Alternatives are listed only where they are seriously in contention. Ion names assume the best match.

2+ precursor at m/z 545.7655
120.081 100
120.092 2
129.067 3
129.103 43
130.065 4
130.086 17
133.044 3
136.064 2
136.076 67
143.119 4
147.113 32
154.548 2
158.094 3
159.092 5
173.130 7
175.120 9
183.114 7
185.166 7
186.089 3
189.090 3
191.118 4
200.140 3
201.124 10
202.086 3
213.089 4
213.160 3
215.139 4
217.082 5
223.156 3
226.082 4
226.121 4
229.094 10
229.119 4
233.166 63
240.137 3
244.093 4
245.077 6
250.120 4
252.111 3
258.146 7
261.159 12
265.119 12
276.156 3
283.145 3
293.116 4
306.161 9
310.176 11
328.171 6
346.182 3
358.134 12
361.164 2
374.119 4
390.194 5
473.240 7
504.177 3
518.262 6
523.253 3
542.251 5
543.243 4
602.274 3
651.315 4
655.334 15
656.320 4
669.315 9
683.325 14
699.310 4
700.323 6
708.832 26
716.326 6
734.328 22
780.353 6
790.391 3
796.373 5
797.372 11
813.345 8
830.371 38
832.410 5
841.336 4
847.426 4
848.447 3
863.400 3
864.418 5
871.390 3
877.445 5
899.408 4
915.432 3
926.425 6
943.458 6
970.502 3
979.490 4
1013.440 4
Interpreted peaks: 120.08 [Imm-F], 129.10 [y1-H2O], 130.09 [y1-NH3], 136.08 [Imm-Y], 147.11 [y1], 226.08 [internal-NE-H2O], 229.09 [internal-NN], 233.17 [a2], 244.09 [internal-NE], 261.16 [b2], 265.12 [internal-EY-CO], 293.12 [internal-EY], 310.18 [y2], 358.13 [internal-NNE], 473.24 [y3], 716.33 [y5], 813.35 [y6-NH3], 830.37 [y6], 926.43 [y7-NH3], 943.46 [y7]
First choice: FINNEYYK
Reliability: firm
Not ruled out: none
Mods: none | Calculated mass: 1089.5131 Da | Share of listed intensity explained: 55% | Backbone bonds with an ion: 6 of 7 | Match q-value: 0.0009 | Precursor neutral mass: 1089.516 Da

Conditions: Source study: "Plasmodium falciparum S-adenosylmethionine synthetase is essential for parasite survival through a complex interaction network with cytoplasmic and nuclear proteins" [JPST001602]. Sample conditions: organism: Plasmodium falciparum; strain: NF54; extract: streptavidin pull-down of biotinylated proteins; method: nanoLC-MS/MS Orbitrap Exploris 480 DDA positive mode. Proteins were proteolysed with trypsin. Dissociation method: HCD.